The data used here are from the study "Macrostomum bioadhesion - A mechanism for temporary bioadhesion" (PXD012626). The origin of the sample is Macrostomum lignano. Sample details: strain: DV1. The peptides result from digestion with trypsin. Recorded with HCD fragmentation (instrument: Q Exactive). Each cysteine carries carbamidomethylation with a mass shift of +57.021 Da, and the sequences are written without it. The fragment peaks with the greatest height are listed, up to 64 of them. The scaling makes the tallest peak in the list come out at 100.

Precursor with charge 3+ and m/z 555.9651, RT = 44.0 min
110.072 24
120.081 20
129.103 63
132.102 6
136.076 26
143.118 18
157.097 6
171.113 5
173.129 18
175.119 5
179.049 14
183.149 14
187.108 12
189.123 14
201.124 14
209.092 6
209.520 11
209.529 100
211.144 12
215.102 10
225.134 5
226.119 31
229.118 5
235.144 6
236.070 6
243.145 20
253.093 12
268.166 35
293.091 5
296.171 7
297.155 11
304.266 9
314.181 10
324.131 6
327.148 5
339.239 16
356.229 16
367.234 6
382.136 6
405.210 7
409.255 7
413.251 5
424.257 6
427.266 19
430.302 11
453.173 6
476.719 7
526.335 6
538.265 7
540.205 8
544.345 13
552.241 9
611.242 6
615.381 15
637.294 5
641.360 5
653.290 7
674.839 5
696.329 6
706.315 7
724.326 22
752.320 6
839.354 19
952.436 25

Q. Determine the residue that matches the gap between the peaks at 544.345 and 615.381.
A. Spacing 71.036 -> alanine (A), residue mass 71.037.

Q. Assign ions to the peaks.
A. y1 +I = 132.10; y2 +G = 189.12; y4 +KI = 430.30; y5 +N = 544.35; y6 +A = 615.38; b2 +LS = 201.12; b5 +AEH = 538.27; b6 +D = 653.29; b6(2+) = 327.15; b7 +A = 724.33; b9 +LD = 952.44; b9(2+) = 476.72; y2-18 = 171.11; b7-18 = 706.32; a2 = 173.13; a7 = 696.33; int ANK = 314.18; int HDA = 324.13; int NKI = 356.23; int EHD = 382.14; int VANK = 413.25; int ANKI = 427.27; int AEHD = 453.17; imm(H) = 110.07

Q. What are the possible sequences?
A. LSAEHDALDVANKIGI [firm]

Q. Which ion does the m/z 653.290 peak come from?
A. m/z 653.290 is labelled b6, which refers to the first 6 residues (LSAEHD), charge 1+.

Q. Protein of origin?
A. Large ribosomal subunit protein uL23 N-terminal domain-containing protein (BOX15_Mlig001764g1, A0A267G6S2), residues 122 to 137 (not unique: other genes encoding it, 2).